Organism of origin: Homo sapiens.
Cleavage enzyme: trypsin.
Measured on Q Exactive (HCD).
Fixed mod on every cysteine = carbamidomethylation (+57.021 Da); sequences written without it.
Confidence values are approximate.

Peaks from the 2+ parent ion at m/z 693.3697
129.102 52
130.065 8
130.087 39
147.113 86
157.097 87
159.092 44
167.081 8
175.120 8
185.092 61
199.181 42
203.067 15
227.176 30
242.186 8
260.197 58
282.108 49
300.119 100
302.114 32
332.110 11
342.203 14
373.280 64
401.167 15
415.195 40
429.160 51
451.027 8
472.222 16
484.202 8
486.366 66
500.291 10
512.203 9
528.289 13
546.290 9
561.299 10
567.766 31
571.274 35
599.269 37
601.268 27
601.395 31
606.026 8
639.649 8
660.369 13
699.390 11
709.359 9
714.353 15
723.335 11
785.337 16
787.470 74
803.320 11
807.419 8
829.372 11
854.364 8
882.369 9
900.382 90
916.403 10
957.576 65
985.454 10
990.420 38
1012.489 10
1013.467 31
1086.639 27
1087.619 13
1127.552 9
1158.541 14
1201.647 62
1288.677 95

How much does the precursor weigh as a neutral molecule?
M = (m/z − 1.00728) × 2 = 1384.725 Da.

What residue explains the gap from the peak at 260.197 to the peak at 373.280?
The spacing comes out at 113.083. That corresponds to leucine or isoleucine (L/I), residue mass 113.084.

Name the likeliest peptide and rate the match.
{"PSDEGLWDILIK": "99%"}

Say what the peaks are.
129.102,y1-H2O
130.087,y1-NH3
147.113,y1
157.097,a2
159.092,imm W
167.081,b2-H2O
185.092,b2
199.181,internal IL-CO
203.067,internal SD
227.176,internal IL
242.186,y2-H2O
260.197,y2
282.108,b3-H2O
300.119,b3
302.114,internal WD
332.110,internal SDE
342.203,internal DIL
373.280,y3
401.167,a4
415.195,internal LWD
429.160,b4
472.222,internal GLWD
486.366,y4
571.274,a6
599.269,b6
601.395,y5
785.337,b7
787.470,y6
882.369,b8-H2O
900.382,b8
957.576,y8
1013.467,b9
1201.647,y10
1288.677,y11

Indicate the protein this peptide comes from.
Protein sidekick-2 (SDK2, Q58EX2), residues 1863 to 1874.